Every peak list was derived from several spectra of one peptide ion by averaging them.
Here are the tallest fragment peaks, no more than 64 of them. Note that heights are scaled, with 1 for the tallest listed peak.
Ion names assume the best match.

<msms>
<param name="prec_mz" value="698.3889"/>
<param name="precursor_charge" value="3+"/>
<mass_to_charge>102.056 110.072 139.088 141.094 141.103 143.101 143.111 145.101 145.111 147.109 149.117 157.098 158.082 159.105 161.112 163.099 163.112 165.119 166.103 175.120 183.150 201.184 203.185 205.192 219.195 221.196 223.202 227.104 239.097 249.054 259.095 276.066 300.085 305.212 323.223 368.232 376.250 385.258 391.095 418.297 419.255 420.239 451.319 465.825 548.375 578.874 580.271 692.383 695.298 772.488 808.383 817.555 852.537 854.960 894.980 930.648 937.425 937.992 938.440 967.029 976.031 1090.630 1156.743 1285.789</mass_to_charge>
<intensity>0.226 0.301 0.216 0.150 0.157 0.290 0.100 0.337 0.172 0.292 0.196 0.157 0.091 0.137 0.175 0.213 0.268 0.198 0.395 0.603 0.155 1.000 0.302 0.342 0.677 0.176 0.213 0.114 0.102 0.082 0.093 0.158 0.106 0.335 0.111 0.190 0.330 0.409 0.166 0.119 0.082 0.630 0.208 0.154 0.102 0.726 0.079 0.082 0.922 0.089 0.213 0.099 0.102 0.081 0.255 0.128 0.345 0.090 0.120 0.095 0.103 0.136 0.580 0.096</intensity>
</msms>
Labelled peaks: imm(E) (102.056), y1 (175.120), whole tag (305.212), y3-NH3 (368.232), y3 (385.258), b1 (420.239), y5^2 (465.825), y7^2 (578.874), b2 (580.271), parent-H2O^3 (692.383), b3 (695.298), int PELK[iTRAQ8plex] (772.488), b4 (808.383), y4 (817.555), b9^2 (854.960), b10-NH3^2 (894.980), y5 (930.648), b5 (937.425), b5 iso1 (938.440), y7 (1156.743), y8 (1285.789)
Assignment: [iTRAQ8plex]-DC[Carbamidomethyl]DIEPELK[iTRAQ8plex]PIR
Posterior probability: 99%
Modifications: an iTRAQ 8-plex tag on the N-terminus, carbamidomethylation on C2 and an iTRAQ 8-plex tag on K9 | Bond coverage: 9 of 11 | Stretches of unproven order: P6-E7, P10-I11

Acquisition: Taxon: Escherichia coli. How were the ions fragmented? By HCD.